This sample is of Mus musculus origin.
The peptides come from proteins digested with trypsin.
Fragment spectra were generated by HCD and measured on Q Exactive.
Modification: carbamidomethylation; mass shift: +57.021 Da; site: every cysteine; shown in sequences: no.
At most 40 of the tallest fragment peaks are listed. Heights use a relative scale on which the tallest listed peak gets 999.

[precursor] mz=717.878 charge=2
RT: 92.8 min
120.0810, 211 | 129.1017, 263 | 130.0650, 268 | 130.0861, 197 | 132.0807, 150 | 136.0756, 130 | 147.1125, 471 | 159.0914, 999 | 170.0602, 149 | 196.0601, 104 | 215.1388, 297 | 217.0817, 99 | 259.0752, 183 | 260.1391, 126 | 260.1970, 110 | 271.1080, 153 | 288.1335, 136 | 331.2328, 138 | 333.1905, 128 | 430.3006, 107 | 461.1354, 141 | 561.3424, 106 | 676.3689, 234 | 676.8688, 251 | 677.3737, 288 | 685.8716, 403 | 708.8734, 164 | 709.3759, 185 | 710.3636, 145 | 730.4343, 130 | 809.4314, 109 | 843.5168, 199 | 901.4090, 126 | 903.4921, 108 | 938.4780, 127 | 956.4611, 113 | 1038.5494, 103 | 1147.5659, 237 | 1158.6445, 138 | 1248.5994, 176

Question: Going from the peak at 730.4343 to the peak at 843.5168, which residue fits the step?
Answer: gap=113.0825; residue=leucine or isoleucine (L/I); residue mass=113.0841

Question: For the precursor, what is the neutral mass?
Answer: It is 1433.741 Da, since (m/z − 1.00728) × 2 gives that value.

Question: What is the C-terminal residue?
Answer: Lysine (K)

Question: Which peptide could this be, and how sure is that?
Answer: EM[Oxidation]SDIIQRLWK [0.90]

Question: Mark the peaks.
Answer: 129.1017 (y(1)-H2O) | 130.0861 (y(1)-NH3) | 147.1125 (y(1)) | 159.0914 (imm. W) | 259.0752 (b(2)-H2O) | 333.1905 (y(2)) | 461.1354 (b(4)-H2O) | 685.8716 (precursor-CH4SO²⁺) | 708.8734 (precursor-H2O²⁺) | 709.3759 (precursor-H2O²⁺ iso1) | 730.4343 (y(5)) | 843.5168 (y(6)) | 1038.5494 (b(9)-CH4SO)
Likely also present: WTDENIDMVALK (2+, m/z 717.85): 260.1970 (y(2)) | 288.1335 (b(2)) | 331.2328 (y(3)) | 430.3006 (y(4)) | 561.3424 (y(5)) | 676.3689 (y(6)) | 903.4921 (y(8)) | 1147.5659 (y(10))